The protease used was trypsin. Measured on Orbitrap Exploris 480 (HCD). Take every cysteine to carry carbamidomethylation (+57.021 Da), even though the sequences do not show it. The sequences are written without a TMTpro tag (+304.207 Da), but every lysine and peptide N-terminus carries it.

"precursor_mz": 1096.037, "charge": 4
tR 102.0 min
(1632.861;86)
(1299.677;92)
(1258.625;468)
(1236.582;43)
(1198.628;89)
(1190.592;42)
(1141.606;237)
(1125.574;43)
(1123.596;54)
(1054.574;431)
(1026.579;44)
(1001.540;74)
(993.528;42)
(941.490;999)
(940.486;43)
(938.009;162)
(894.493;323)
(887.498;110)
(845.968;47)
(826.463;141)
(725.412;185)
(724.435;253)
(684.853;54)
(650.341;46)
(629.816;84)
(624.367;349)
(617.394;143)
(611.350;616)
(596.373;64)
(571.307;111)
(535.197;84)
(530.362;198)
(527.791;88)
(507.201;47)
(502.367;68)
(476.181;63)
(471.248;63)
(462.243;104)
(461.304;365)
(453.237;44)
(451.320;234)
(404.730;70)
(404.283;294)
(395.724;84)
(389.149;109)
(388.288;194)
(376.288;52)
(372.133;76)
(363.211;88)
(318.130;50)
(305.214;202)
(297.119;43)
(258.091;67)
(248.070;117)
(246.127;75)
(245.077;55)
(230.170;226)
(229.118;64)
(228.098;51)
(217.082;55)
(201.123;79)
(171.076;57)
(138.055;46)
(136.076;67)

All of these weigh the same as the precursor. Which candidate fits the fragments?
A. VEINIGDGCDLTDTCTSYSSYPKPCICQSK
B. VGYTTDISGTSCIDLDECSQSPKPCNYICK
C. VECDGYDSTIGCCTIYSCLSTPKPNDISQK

B

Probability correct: 99%
Annotated peaks: 451.320 = y1, 611.350 = y2, 724.435 = y3, 887.498 = y4, 1001.540 = y5, 1258.625 = y7, 629.816 = y7^2, 845.968 = y8^2, 894.493 = y9^2, 938.009 = y10^2, 1125.574 = y13^2, 404.283 = b1, 461.304 = b2, 624.367 = b3, 725.412 = b4, 826.463 = b5, 941.490 = b6, 1054.574 = b7, 1141.606 = b8, 1198.628 = b9, 1299.677 = b10, 993.528 = y11-NH3^2, 1123.596 = b8-H2O, 376.288 = a1, 596.373 = a3, 1026.579 = a7, 201.123 = internal-IS, 217.082 = internal-TD, 229.118 = internal-DI, 245.077 = internal-DE, 248.070 = internal-SC, 258.091 = internal-PC, 318.130 = internal-TTD, 372.133 = internal-PCN, 389.149 = internal-CID, 476.181 = internal-SCID, 502.367 = internal-PK-CO, 530.362 = internal-PK, 535.197 = internal-PCNY, 617.394 = internal-SPK, 136.076 = Y immonium, 305.214 = intact tag